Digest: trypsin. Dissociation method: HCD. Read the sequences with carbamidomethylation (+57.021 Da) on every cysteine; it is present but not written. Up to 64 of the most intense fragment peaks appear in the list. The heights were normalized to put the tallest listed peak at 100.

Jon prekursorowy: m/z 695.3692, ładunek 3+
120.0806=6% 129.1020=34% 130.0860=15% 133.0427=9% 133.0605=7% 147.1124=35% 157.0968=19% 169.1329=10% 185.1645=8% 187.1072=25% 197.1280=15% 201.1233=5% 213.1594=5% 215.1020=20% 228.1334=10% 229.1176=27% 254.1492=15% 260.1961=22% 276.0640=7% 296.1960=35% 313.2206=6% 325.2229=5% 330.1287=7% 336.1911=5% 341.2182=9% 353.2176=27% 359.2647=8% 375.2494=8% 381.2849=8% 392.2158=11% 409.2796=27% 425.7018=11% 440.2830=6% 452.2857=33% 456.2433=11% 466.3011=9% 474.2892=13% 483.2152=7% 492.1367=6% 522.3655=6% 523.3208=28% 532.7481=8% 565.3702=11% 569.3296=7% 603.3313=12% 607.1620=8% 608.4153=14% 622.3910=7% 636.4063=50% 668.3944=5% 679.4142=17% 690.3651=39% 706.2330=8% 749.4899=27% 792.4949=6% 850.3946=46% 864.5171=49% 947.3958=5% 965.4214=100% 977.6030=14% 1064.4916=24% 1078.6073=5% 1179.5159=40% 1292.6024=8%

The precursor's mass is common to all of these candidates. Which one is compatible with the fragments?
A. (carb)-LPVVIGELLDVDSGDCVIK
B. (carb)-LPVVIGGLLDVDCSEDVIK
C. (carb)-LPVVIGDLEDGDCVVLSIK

(B)
Matching b and y ions: 11 for A, 22 for B and 8 for C.

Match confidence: 99%
Assignments:
129.1020 → a1
130.0860 → y1-NH3
133.0427 → C(cam) immonium
147.1124 → y1
157.0968 → b1
169.1329 → internal PV-CO
185.1645 → internal VI-CO
187.1072 → internal DV-CO
197.1280 → internal PV
201.1233 → internal LD-CO
213.1594 → internal VI
215.1020 → internal DV
228.1334 → internal IGG
229.1176 → internal LD
254.1492 → b2
260.1961 → y2
276.0640 → internal DC
296.1960 → internal PVV
325.2229 → a3
330.1287 → internal DVD
341.2182 → internal IGGL
353.2176 → b3
359.2647 → y3
409.2796 → internal PVVI
425.7018 → y7^2
452.2857 → b4
466.3011 → internal PVVIG
474.2892 → y4
483.2152 → y8^2
492.1367 → internal DCSE
523.3208 → internal PVVIGG
532.7481 → y9^2
565.3702 → b5
603.3313 → y5
622.3910 → b6
679.4142 → b7
690.3651 → y6
792.4949 → b8
850.3946 → y7
965.4214 → y8
1064.4916 → y9
1179.5159 → y10
1292.6024 → y11